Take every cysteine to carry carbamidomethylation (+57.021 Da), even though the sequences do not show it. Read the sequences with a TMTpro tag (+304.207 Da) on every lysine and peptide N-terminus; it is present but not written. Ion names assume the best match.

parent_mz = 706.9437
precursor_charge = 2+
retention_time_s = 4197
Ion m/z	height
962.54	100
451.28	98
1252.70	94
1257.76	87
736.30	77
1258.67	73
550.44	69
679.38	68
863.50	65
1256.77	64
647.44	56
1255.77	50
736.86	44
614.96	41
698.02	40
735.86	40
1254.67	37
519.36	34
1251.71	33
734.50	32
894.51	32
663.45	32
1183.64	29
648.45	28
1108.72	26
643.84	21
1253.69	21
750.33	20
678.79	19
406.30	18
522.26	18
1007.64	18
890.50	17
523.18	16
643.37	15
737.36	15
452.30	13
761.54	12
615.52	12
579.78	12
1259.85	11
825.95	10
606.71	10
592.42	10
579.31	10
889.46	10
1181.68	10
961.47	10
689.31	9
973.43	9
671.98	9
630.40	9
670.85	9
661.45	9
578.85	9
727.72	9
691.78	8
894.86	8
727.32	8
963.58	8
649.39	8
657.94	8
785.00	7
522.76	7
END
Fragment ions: [(962.54, "b6"), (451.28, "y1"), (550.44, "y2"), (679.38, "b3"), (863.50, "b5"), (698.02, "p-H2O(2+)"), (519.36, "b2"), (734.50, "y4"), (894.51, "y5"), (663.45, "y3"), (750.33, "b4"), (406.30, "b1"), (1007.64, "y6"), (452.30, "y1 M+1"), (661.45, "b3-H2O"), (963.58, "b6 M+1")]
Best candidate: TLCALVK, secure, 99%
PTMs: only the fixed ones; Elemental formula: C51[13C]14H115N11[15N]4O16S; Calculated mass: 1411.8718 Da; Precursor error: +0.7 ppm; Backbone bonds with an ion: 6 of 6; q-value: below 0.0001; Protein: Low molecular weight antigen MTB12-like C-terminal domain-containing protein (KY5_1647c, A0A291Q5A2); Order not shown by the fragments: none

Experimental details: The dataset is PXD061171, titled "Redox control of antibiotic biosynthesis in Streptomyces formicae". Taxonomy: Streptomyces formicae. The sample: material: whole-cell biomass; medium: SFM agar; time: 5 days growth. enzyme=trypsin. Measured on Orbitrap Eclipse (CID). Fragment tolerance: 0.5 m/z.